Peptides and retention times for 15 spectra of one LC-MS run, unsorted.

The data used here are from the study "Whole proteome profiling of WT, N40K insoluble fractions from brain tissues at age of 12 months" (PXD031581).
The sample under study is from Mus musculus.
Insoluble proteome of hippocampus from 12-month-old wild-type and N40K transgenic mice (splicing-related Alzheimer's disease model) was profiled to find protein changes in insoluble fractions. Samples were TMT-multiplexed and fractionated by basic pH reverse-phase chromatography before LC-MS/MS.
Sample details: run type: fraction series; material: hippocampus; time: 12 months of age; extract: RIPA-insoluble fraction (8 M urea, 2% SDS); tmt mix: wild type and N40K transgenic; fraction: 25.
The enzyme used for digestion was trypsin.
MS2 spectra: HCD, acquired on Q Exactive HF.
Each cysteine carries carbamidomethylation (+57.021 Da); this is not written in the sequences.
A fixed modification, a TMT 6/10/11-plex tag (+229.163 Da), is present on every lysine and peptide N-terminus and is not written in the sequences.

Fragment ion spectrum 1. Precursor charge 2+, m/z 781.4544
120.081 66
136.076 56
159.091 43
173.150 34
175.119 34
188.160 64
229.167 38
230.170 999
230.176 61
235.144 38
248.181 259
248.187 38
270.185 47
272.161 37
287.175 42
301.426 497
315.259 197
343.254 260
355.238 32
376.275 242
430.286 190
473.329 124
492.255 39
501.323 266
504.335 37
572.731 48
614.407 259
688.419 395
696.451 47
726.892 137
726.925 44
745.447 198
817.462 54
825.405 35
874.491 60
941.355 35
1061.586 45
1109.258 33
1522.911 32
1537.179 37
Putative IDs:
1. ISALMEPSQK (prob. 0.99)
Fragment assignments:
- 230.170: intact tag
- 272.161: internal-SAL
- 315.259: a1
- 343.254: b1
- 376.275: y1
- 430.286: b2
- 473.329: a3
- 501.323: b3
- 504.335: y2
- 614.407: b4
- 688.419: y4
- 745.447: b5
- 817.462: y5
- 874.491: b6
- 1061.586: y7
tR = 67.6 min

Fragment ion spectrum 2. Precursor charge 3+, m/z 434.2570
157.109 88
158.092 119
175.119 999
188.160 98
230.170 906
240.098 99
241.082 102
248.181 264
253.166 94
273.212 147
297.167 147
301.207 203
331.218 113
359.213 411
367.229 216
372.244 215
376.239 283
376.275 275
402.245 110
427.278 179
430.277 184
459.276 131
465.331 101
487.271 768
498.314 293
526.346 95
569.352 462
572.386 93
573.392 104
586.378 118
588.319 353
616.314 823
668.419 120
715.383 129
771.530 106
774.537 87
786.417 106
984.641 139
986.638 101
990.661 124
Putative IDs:
1. EQEVAALRR (prob. 0.99)
Fragment assignments:
- 157.109: y1-H2O
- 158.092: y1-NH3
- 175.119: y1
- 230.170: intact tag
- 331.218: y2
- 359.213: b1
- 427.278: y3-NH3
- 459.276: a2
- 487.271: b2
- 498.314: y4-NH3
- 569.352: y5-NH3
- 586.378: y5
- 588.319: a3
- 616.314: b3
- 668.419: y6-NH3
- 715.383: b4
- 786.417: b5
tR = 25.8 min

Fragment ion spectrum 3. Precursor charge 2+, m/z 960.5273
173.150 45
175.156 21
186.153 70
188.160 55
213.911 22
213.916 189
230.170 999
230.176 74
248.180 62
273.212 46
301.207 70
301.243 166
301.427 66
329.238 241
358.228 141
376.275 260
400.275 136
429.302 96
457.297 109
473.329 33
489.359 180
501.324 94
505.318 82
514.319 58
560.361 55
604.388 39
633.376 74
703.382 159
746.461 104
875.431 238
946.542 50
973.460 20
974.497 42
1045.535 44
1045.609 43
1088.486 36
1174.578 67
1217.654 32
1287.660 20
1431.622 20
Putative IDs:
1. VATSDGDVAELQEK (prob. 0.90)
Fragment assignments:
- 230.170: intact tag
- 301.243: a1
- 329.238: b1
- 376.275: y1
- 400.275: b2
- 473.329: a3
- 501.324: b3
- 505.318: y2
- 633.376: y3
- 703.382: b5
- 746.461: y4
- 875.431: b7
- 946.542: y6
- 974.497: b8
- 1045.535: b9
- 1045.609: y7
- 1174.578: b10
- 1217.654: y9
- 1287.660: b11
tR = 51.6 min

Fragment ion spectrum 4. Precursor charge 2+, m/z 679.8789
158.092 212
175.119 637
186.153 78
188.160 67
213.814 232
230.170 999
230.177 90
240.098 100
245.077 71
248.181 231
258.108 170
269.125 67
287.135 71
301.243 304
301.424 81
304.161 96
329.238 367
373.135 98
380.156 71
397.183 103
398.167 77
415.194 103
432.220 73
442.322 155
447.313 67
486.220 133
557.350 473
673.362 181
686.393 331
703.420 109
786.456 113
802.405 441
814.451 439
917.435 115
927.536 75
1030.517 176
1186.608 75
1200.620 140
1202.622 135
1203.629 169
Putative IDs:
1. VLDEQIQER (prob. 0.99)
Fragment assignments:
- 158.092: y1-NH3
- 175.119: y1
- 230.170: intact tag
- 240.098: internal-EQ-H2O
- 245.077: internal-DE
- 258.108: internal-EQ
- 287.135: y2-NH3
- 301.243: a1
- 304.161: y2
- 329.238: b1
- 373.135: internal-DEQ
- 415.194: y3-NH3
- 432.220: y3
- 442.322: b2
- 486.220: internal-LDEQ
- 557.350: b3
- 673.362: y5
- 686.393: b4
- 786.456: a5
- 802.405: y6
- 814.451: b5
- 917.435: y7
- 927.536: b6
- 1030.517: y8
tR = 37.9 min

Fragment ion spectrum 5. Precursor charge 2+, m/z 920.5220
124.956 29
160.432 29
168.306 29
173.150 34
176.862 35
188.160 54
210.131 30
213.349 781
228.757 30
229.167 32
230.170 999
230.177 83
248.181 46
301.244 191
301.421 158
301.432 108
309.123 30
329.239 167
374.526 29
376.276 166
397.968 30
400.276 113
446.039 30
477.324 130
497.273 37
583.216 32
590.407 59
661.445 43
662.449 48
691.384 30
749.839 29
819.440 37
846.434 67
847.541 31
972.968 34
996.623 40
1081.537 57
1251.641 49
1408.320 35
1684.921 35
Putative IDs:
1. VACGTQFSVALTK (prob. 0.99)
Fragment assignments:
- 230.170: intact tag
- 301.244: a1
- 329.239: b1
- 376.276: y1
- 400.276: b2
- 477.324: y2
- 590.407: y3
- 661.445: y4
- 846.434: b6
- 847.541: y6
tR = 77.1 min

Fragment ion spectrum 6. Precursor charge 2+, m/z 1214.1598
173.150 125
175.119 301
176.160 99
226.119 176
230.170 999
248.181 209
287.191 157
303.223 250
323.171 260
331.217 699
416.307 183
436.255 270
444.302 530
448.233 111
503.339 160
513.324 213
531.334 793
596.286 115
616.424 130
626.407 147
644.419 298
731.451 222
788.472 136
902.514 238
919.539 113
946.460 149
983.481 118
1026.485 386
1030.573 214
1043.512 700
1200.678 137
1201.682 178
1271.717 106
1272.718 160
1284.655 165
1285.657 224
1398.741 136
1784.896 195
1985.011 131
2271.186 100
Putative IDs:
1. TLSLSGNQLGALPPQLCCLR (prob. 0.99)
Fragment assignments:
- 175.119: y1
- 226.119: internal-PQ
- 230.170: intact tag
- 303.223: a1
- 323.171: internal-PPQ
- 331.217: b1
- 416.307: a2
- 436.255: internal-LPPQ
- 444.302: b2
- 448.233: y3
- 503.339: a3
- 513.324: b3-H2O
- 531.334: b3
- 596.286: internal-PPQLC
- 616.424: a4
- 626.407: b4-H2O
- 644.419: b4
- 731.451: b5
- 788.472: b6
- 902.514: b7
- 946.460: y7
- 1026.485: y8-NH3
- 1030.573: b8
- 1043.512: y8
- 1200.678: b10
- 1201.682: b10 isotope
- 1271.717: b11
- 1272.718: b11 isotope
- 1284.655: y11
- 1285.657: y11 isotope
tR = 91.9 min

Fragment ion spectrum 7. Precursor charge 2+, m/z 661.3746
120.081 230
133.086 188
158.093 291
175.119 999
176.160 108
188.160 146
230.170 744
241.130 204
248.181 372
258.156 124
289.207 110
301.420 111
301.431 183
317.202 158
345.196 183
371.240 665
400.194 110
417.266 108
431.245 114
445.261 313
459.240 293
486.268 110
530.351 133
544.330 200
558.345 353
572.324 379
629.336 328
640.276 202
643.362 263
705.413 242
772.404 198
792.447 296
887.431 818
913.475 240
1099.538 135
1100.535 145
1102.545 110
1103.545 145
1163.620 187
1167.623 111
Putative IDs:
1. SQLFSLNQR (prob. 0.99)
Fragment assignments:
- 120.081: immonium F
- 158.093: y1-NH3
- 175.119: y1
- 230.170: intact tag
- 289.207: a1
- 317.202: b1
- 400.194: y3-NH3
- 417.266: a2
- 445.261: b2
- 530.351: a3
- 558.345: b3
- 705.413: b4
- 792.447: b5
Likely interfering peptide: DNLAEDIM(+15.99)R, 2+, precursor 661.33. Ions: b2 459.240, b3 572.324, b4 643.362, b5 772.404, b6 887.431
tR = 54.9 min

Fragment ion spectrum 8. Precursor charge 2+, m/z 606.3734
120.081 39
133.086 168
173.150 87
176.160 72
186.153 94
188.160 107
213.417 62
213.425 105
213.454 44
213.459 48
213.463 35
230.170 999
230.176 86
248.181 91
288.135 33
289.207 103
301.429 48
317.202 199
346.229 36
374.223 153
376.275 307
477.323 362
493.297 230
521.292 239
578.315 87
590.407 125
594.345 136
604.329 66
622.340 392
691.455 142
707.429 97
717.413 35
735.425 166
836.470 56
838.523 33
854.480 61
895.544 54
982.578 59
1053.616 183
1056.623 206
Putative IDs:
1. SGFTITK (prob. 0.99)
Fragment assignments:
- 120.081: immonium F
- 230.170: intact tag
- 289.207: a1
- 317.202: b1
- 346.229: y4++
- 374.223: b2
- 376.275: y1
- 477.323: y2
- 493.297: a3
- 521.292: b3
- 590.407: y3
- 594.345: a4
- 604.329: b4-H2O
- 622.340: b4
- 691.455: y4
- 707.429: a5
- 717.413: b5-H2O
- 735.425: b5
- 836.470: b6
- 838.523: y5
- 895.544: y6
tR = 50.3 min

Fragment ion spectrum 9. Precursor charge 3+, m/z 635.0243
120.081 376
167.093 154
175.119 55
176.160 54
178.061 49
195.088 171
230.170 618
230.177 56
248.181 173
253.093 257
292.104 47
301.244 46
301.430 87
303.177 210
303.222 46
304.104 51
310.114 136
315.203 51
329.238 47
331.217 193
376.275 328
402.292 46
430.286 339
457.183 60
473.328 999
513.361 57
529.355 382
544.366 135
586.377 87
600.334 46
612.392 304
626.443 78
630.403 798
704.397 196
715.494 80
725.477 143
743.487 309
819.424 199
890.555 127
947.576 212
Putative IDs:
1. TVVTIFGHDCAPK (prob. 0.99)
Fragment assignments:
- 120.081: immonium F
- 167.093: internal-GH-CO
- 195.088: internal-GH
- 230.170: intact tag
- 253.093: internal-HD
- 303.222: a1
- 310.114: internal-GHD
- 331.217: b1
- 376.275: y1
- 402.292: a2
- 430.286: b2
- 457.183: internal-FGHD
- 473.328: y2
- 529.355: b3
- 544.366: y3
- 600.334: b9++
- 612.392: b4-H2O
- 630.403: b4
- 704.397: y4
- 715.494: a5
- 725.477: b5-H2O
- 743.487: b5
- 819.424: y5
- 890.555: b6
- 947.576: b7
tR = 66.8 min

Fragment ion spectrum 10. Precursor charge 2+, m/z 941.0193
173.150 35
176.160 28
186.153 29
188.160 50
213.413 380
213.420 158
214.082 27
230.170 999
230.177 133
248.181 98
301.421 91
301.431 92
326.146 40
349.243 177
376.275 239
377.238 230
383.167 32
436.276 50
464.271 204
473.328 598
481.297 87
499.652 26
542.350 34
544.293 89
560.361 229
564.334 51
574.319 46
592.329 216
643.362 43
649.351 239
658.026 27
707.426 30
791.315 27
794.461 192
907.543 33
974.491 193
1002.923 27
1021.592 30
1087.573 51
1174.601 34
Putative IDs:
1. FSQGPNNISFSPK (prob. 0.99)
Fragment assignments:
- 230.170: intact tag
- 326.146: internal-PNN
- 349.243: a1
- 376.275: y1
- 377.238: b1
- 383.167: internal-GPNN
- 436.276: a2
- 464.271: b2
- 473.328: y2
- 542.350: y3-H2O
- 560.361: y3
- 564.334: a3
- 574.319: b3-H2O
- 592.329: b3
- 649.351: b4
- 707.426: y4
- 794.461: y5
- 907.543: y6
- 974.491: b7
- 1021.592: y7
- 1087.573: b8
- 1174.601: b9
tR = 69.5 min

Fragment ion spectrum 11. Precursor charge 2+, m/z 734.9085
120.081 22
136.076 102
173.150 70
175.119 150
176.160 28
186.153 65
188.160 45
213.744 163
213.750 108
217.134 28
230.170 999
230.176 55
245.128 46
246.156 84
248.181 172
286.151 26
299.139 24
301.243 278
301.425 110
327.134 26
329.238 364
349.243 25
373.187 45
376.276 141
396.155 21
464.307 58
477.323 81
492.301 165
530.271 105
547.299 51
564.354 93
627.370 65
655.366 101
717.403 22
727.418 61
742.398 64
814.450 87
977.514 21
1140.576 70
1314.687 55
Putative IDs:
1. VYYSYSTK (prob. 0.99)
Fragment assignments:
- 136.076: immonium Y
- 230.170: intact tag
- 299.139: internal-YY-CO
- 301.243: a1
- 327.134: internal-YY
- 329.238: b1
- 376.276: y1
- 464.307: a2
- 477.323: y2
- 492.301: b2
- 564.354: y3
- 627.370: a3
- 655.366: b3
- 727.418: y4
- 742.398: b4
- 814.450: y5
- 977.514: y6
- 1140.576: y7
tR = 44.0 min

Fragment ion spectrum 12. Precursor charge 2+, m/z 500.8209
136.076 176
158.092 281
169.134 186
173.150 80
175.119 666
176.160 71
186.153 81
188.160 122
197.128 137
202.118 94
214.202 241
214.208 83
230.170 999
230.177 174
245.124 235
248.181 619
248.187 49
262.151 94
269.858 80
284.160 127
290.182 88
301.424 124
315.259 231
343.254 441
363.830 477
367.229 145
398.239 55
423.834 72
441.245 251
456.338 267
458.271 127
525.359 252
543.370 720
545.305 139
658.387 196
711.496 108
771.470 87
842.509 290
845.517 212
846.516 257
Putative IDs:
1. LLSPVSR (prob. 0.98)
Fragment assignments:
- 158.092: y1-NH3
- 169.134: internal-PV-CO
- 175.119: y1
- 197.128: internal-PV
- 230.170: intact tag
- 245.124: y2-NH3
- 262.151: y2
- 284.160: internal-SPV
- 315.259: a1
- 343.254: b1
- 441.245: y4-NH3
- 456.338: b2
- 458.271: y4
- 525.359: b3-H2O
- 543.370: b3
- 545.305: y5
- 658.387: y6
tR = 42.3 min

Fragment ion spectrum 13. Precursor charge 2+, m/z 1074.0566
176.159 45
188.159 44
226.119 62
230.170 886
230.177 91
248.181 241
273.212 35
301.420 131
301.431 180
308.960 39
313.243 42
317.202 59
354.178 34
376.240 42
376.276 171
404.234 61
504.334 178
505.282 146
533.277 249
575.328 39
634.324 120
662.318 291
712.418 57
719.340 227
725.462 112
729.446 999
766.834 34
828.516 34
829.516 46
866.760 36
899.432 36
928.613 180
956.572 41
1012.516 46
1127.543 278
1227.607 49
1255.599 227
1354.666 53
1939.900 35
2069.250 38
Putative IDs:
1. SSEEGPM(+15.99)LDQVPQQK (prob. 0.99)
Fragment assignments:
- 226.119: internal-PQ
- 230.170: intact tag
- 317.202: b1
- 354.178: internal-PQQ
- 376.240: a2
- 376.276: y1
- 404.234: b2
- 504.334: y2
- 505.282: a3
- 533.277: b3
- 634.324: a4
- 662.318: b4
- 712.418: y4-NH3
- 719.340: b5
- 729.446: y4
- 828.516: y5
- 899.432: b7-CH4SO
- 956.572: y6
- 1012.516: b8-CH4SO
- 1127.543: b9-CH4SO
- 1255.599: b10-CH4SO
- 1354.666: b11-CH4SO
tR = 42.1 min

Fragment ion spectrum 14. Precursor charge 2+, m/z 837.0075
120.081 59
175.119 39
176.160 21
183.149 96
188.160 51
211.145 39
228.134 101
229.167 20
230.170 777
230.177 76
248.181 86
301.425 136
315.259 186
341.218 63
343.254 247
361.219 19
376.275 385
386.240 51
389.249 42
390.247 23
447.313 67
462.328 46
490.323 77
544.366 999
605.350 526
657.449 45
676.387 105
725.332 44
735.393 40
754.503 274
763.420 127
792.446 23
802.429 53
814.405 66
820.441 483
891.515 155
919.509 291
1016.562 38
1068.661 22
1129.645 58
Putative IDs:
1. LFDASGVPIPAK (prob. 0.99)
Fragment assignments:
- 120.081: immonium F
- 183.149: internal-PI-CO
- 211.145: internal-PI
- 230.170: intact tag
- 315.259: a1
- 343.254: b1
- 376.275: y1
- 447.313: y2
- 462.328: a2
- 490.323: b2
- 544.366: y3
- 605.350: b3
- 657.449: y4
- 676.387: b4
- 754.503: y5
- 763.420: b5
- 792.446: a6
- 802.429: b6-H2O
- 820.441: b6
- 891.515: a7
- 919.509: b7
- 1016.562: b8
- 1068.661: y9
- 1129.645: b9
tR = 88.9 min

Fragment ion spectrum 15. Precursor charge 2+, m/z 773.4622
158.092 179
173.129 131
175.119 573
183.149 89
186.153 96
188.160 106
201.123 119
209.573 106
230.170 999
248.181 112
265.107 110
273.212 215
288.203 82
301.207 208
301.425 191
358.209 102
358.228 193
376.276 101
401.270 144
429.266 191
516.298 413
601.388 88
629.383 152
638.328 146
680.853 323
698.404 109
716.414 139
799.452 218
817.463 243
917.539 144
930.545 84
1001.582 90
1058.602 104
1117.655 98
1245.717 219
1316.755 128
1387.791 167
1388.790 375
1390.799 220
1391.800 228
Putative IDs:
1. AGASISTLAGLSLR (prob. 0.99)
Fragment assignments:
- 158.092: y1-NH3
- 173.129: internal-SI-CO
- 175.119: y1
- 201.123: internal-SI
- 230.170: intact tag
- 273.212: a1
- 288.203: y2
- 301.207: b1
- 358.209: y3-NH3
- 358.228: b2
- 401.270: a3
- 429.266: b3
- 516.298: b4
- 601.388: a5
- 629.383: b5
- 698.404: b6-H2O
- 716.414: b6
- 799.452: b7-H2O
- 817.463: b7
- 917.539: y9
- 930.545: b8
- 1001.582: b9
- 1058.602: b10
- 1117.655: y11
- 1245.717: y13
tR = 85.6 min